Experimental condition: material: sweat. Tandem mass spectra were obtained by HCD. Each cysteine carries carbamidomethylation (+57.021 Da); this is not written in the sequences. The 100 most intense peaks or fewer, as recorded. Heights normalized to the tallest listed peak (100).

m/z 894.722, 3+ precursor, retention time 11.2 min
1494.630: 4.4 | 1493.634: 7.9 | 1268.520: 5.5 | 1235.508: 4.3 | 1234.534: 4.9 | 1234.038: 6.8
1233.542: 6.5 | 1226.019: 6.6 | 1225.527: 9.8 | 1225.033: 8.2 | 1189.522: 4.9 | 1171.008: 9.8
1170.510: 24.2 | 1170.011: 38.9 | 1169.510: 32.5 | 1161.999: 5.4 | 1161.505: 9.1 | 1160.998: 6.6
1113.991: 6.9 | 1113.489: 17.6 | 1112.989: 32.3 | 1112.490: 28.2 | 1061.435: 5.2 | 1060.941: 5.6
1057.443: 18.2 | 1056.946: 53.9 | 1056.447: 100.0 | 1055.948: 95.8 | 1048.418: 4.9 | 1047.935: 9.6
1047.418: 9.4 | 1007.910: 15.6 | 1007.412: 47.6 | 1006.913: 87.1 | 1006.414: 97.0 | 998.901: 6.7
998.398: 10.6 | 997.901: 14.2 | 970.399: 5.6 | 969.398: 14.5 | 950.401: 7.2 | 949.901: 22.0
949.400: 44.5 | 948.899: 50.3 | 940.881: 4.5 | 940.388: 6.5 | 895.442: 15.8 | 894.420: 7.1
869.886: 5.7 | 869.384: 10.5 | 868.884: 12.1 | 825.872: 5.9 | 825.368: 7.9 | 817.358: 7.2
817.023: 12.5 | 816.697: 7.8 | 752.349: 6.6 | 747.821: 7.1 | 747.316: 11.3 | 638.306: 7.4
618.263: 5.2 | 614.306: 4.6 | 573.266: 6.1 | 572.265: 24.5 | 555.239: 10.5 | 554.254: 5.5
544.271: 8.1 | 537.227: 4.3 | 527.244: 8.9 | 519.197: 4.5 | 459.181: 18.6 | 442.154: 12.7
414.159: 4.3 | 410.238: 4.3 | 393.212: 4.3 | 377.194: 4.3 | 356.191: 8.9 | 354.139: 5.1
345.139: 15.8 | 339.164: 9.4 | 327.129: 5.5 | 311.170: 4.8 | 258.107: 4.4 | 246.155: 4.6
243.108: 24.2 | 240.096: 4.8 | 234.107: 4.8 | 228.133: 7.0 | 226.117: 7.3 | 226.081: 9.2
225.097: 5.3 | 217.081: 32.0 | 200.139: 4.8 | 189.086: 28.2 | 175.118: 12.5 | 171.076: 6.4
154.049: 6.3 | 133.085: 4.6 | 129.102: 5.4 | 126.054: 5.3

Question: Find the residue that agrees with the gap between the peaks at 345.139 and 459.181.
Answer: The interval measures 114.042 and matches asparagine (N), residue mass 114.043.

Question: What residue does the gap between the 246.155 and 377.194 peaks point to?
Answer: The gap equals 131.039 and corresponds to methionine (M), which has a residue mass of 131.040.

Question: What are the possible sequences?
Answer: SEQNLVDCSRPQGNQGCNGGFMAR - 99%

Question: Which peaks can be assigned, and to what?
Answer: 1056.45 [y19^2+i], 1006.41 [y18^2], 1055.95 [y19^2], 1006.91 [y18^2+i], 1056.95 [y19^2+2i], 948.90 [y17^2], 1007.41 [y18^2+2i], 949.40 [y17^2+i], 1170.01 [y21^2+i], 1169.51 [y21^2], 1112.99 [y20^2+i], 217.08 [b2], 189.09 [a2], 1112.49 [y20^2], 572.27 [b5], 243.11 [int. QN], 1170.51 [y21^2+2i], 949.90 [y17^2+2i], 459.18 [b4], 1057.44 [y19^2+3i], 1113.49 [y20^2+2i], 345.14 [b3], 1007.91 [y18^2+3i], 969.40 [y9], 997.90 [y18-NH3^2], 442.15 [b4-NH3], 175.12 [y1], 868.88 [y16^2], 747.32 [y14^2], 998.40 [y18-NH3^2+i], 869.38 [y16^2+i], 555.24 [b5-NH3], 1171.01 [y21^2+3i], 1225.53 [y22-NH3^2+i], 1161.51 [y21-NH3^2+i], 356.19 [int. QNL], 1225.03 [y22-NH3^2], 544.27 [a5], 1493.63 [y14], 825.37 [y15^2], 638.31 [y6], 226.12 [int. PQ], 950.40 [y17^2+3i], 747.82 [y14^2+i], 228.13 [int. NL], 1113.99 [y20^2+3i], 1234.04 [y22^2+i], 998.90 [y18-NH3^2+2i], 752.35 [y7], 1161.00 [y21-NH3^2], 1226.02 [y22-NH3^2+2i], 1233.54 [y22^2], 940.39 [y17-NH3^2], 573.27 [b5+i], 825.87 [y15^2+i], 869.89 [y16^2+2i], 970.40 [y9+i], 554.25 [b5-H2O], 1268.52 [y12], 327.13 [b3-H2O], 1162.00 [y21-NH3^2+2i], 1189.52 [b10], 1234.53 [y22^2+2i], 200.14 [int. NL-CO], 240.10 [int. EQ-H2O], 246.16 [y2], 519.20 [int. DCSR], 940.88 [y17-NH3^2+i], 1494.63 [y14+i], 258.11 [int. EQ], 377.19 [y3]

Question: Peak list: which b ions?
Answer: b2, b3, b4, b5 and b10.

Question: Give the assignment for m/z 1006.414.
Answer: Assignment for m/z 1006.414: y18^2, i.e. the last 18 residues (DCSRPQGNQGCNGGFMAR), charge 2+.

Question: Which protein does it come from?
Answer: Cathepsin L2 (CTSV, O60911), residues 162 to 185.

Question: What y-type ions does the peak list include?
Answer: y1, y2, y3, y6, y7, y9, y12, y14, y15, y16, y17, y18, y19, y20, y21 and y22.